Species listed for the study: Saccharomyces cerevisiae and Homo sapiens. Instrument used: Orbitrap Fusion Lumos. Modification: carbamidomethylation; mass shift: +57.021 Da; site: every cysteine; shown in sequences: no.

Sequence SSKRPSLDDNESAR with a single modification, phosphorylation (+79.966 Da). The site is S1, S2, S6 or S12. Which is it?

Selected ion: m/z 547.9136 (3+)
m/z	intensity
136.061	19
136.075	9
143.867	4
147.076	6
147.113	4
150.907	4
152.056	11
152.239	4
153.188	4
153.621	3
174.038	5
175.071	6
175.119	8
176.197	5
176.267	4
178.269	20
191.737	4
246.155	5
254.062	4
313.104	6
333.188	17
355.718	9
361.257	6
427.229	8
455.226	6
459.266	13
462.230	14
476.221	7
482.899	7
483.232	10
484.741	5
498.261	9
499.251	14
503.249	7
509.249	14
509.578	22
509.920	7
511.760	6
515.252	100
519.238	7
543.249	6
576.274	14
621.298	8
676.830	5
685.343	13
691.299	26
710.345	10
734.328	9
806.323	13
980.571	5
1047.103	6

Position of the modification: S6. Written out: SSKRPS(ph)LDDNESAR. The assignment to S6 agrees with b2 at 175.071 and b4 at 459.266, while the assignment to S2 does not. Ion(s) b2 at 175.071 and b4 at 459.266: match for S6, no match for S1. Localization to S6 is in line with y3 at 333.188, y5 at 576.274 and y6 at 691.299; localization to S12 is not.

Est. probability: 99%
Fragment ions: 515.252 parent-H3PO4^3+, 691.299 y6, 333.188 y3, 576.274 y5, 462.230 y4, 806.323 y7, 459.266 b4, 427.229 b8-H3PO4^2+, 175.119 y1, 621.298 y11-H3PO4^2+, 476.221 b8^2+, 147.076 a2, 543.249 y10-H3PO4^2+, 175.071 b2, 484.741 b9-H3PO4^2+, 246.155 y2